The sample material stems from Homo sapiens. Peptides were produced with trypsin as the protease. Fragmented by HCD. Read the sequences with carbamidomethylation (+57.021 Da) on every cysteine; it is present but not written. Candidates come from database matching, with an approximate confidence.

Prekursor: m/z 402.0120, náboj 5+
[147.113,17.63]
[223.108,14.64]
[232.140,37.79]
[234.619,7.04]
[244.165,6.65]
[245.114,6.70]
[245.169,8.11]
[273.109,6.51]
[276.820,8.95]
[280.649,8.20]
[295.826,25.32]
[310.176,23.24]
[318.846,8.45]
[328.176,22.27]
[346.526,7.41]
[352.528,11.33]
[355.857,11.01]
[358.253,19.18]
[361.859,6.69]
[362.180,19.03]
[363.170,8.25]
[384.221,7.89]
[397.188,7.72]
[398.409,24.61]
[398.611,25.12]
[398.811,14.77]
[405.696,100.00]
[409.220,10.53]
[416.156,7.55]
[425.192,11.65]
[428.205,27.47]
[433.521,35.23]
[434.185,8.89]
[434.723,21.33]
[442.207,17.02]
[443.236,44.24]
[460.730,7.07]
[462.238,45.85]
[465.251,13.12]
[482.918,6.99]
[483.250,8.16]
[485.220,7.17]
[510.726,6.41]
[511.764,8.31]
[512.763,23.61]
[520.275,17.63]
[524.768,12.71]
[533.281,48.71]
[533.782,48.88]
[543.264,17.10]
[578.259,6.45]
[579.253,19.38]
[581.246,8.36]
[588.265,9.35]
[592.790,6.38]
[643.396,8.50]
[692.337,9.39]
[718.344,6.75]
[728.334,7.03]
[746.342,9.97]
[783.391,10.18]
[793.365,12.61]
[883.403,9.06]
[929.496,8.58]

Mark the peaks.
y2 at 232.140 | b6 3+ at 276.820 | y5 2+ at 280.649 | b7 3+ at 295.826 | b8 3+ at 328.176 | b9 3+ at 361.859 | y6 2+ at 362.180 | prec-H2O 5+ at 398.409 | prec-H2O 5+ 13C at 398.611 | prec-H2O 5+ 13C2 at 398.811 | y7 2+ at 405.696 | b7-NH3 2+ at 434.723 | b7 2+ at 443.236 | y8 2+ at 462.238 | b12 3+ at 482.918 | b8-NH3 2+ at 483.250 | y9 2+ at 512.763 | b9-H2O 2+ at 533.281 | b9-H2O 2+ 13C at 533.782 | y5-NH3 at 543.264 | y7-NH3 at 793.365

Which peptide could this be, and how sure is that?
RRRTEEGPTLSYGRDGR (confident, 99%)